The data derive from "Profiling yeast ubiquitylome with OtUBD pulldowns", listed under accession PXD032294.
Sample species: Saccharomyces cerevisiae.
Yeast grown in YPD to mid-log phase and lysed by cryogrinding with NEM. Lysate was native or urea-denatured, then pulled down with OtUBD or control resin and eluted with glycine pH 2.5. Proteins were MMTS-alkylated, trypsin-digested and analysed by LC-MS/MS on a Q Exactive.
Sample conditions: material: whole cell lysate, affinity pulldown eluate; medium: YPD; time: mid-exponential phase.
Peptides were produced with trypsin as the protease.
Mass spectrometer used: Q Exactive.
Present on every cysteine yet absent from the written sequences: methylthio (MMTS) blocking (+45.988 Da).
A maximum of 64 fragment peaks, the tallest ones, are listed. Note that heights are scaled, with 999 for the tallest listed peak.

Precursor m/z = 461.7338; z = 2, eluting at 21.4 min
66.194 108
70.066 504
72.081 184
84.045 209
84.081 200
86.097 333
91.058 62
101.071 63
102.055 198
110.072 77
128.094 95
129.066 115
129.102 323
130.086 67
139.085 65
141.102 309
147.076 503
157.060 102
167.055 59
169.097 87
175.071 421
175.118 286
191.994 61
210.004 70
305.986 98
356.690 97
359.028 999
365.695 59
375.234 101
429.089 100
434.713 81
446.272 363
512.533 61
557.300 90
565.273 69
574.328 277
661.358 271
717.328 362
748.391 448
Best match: SSSSQASLR, 0.99
Mods: none; Intensity explained: 44%; Backbone bonds with an ion: 6 of 8; Protein: Urea amidolyase (DUR1,2, P32528); Protein positions: 26-34
Ion assignments: 84.045 = imm. Q-NH3, 86.097 = imm. L/I, 101.071 = imm. Q, 147.076 = a2, 157.060 = b2-H2O, 175.071 = b2, 175.118 = y1, 365.695 = y7-H2O^2+, 375.234 = y3, 446.272 = y4, 557.300 = y5-NH3, 574.328 = y5, 661.358 = y6, 748.391 = y7